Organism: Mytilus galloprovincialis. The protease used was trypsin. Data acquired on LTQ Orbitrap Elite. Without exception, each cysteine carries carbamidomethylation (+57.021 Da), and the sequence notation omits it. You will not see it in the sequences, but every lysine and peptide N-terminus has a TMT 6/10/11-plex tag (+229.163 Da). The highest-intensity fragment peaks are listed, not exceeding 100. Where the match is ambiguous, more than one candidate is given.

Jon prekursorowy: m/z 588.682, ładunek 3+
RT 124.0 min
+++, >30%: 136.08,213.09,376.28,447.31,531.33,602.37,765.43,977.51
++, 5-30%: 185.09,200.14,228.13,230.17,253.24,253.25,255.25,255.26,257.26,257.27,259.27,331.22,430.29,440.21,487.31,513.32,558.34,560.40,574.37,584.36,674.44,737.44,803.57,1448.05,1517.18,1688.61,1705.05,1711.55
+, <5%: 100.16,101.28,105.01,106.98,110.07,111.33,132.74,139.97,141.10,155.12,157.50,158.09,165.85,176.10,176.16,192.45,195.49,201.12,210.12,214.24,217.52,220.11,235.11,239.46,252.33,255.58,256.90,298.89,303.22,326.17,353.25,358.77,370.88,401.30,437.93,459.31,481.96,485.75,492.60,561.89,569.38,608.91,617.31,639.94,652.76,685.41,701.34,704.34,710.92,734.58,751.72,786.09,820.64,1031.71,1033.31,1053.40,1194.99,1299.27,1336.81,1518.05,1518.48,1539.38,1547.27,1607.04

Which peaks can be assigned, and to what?
y1 = 376.28; y2 = 447.31; y3 = 560.40; y4 = 674.44; b1 = 331.22; b2 = 430.29; b3 = 531.33; b4 = 602.37; b5 = 765.43; b7 = 977.51; b3-H2O = 513.32; b4-H2O = 584.36; a1 = 303.22; a4 = 574.37; a5 = 737.44; int. PD-CO = 185.09; int. IN-CO = 200.14; int. VT = 201.12; int. PD = 213.09; int. IN = 228.13; int. AY = 235.11; int. PDI = 326.17; int. PDIN = 440.21; immonium Y = 136.08; tag ion = 230.17

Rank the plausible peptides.
1. TVTAYPDINIAK 99%

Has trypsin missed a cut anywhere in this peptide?
The peptide contains none.

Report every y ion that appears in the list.
y1, y2, y3 and y4.

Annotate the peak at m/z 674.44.
The signal at m/z 674.44 is annotated y4: the last 4 residues (NIAK), charge 1+.